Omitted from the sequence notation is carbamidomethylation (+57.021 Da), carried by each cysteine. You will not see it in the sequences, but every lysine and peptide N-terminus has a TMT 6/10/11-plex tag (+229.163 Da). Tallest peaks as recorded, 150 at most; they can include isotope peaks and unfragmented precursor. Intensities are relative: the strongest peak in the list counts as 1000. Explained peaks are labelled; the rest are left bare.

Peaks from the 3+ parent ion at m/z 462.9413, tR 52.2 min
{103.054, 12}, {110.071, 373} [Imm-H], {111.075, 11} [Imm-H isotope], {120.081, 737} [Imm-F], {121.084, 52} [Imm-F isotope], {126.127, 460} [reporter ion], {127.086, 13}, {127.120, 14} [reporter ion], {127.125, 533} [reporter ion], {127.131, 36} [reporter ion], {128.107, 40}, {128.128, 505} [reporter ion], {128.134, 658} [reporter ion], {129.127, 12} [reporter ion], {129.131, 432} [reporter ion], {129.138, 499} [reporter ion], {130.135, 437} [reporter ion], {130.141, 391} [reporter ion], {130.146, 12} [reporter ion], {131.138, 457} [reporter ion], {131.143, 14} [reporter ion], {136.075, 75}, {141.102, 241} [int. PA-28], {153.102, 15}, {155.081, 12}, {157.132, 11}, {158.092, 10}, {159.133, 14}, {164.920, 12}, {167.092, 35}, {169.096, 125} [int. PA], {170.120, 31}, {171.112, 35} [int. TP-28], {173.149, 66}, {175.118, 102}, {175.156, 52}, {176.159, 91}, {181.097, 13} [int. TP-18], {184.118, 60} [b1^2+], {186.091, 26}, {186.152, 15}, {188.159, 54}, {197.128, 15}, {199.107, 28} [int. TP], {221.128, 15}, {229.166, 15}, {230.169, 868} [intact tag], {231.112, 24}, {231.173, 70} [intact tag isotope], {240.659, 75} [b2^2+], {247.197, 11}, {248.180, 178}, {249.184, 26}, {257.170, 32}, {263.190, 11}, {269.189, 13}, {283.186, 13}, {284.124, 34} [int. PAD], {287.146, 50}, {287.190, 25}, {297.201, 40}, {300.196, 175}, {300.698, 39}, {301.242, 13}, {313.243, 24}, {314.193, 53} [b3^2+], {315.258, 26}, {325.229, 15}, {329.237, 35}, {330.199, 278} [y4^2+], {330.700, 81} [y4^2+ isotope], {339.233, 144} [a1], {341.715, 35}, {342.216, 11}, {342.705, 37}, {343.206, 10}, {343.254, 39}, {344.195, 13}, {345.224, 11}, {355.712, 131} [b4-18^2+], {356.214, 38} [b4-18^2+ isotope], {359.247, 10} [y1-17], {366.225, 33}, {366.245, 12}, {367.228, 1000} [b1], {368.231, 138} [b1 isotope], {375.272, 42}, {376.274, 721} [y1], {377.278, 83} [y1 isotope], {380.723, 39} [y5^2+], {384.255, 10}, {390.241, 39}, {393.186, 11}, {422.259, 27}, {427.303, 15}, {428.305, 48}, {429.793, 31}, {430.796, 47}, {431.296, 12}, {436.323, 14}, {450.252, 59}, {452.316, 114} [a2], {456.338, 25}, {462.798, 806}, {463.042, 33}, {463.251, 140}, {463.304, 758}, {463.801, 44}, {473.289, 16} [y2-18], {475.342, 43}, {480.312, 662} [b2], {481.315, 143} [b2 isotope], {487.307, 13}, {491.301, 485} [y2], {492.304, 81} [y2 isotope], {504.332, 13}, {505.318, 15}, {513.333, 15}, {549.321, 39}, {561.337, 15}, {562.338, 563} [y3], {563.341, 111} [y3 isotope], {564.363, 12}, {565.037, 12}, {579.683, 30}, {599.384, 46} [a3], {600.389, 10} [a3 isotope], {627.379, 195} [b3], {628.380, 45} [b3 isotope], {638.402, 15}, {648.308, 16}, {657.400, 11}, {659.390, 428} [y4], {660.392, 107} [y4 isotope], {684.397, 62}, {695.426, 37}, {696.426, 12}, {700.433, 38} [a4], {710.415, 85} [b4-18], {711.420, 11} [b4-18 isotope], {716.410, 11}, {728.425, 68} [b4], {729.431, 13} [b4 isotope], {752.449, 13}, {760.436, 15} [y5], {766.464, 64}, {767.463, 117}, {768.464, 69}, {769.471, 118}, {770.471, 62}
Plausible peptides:
1. HLFTPADK (0.99)
Modifications: only the fixed ones
Explained intensity: 74%
Protein match: Exosome complex exonuclease RRP44 (Dis3, Q9CSH3)
Location: 371-378
Taxon: Mus musculus
Residues the ladder does not order: none

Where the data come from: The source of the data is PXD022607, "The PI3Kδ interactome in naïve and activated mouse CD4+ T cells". Taxonomy: Mus musculus. The protease here was trypsin. These are HCD spectra acquired on Q Exactive Plus.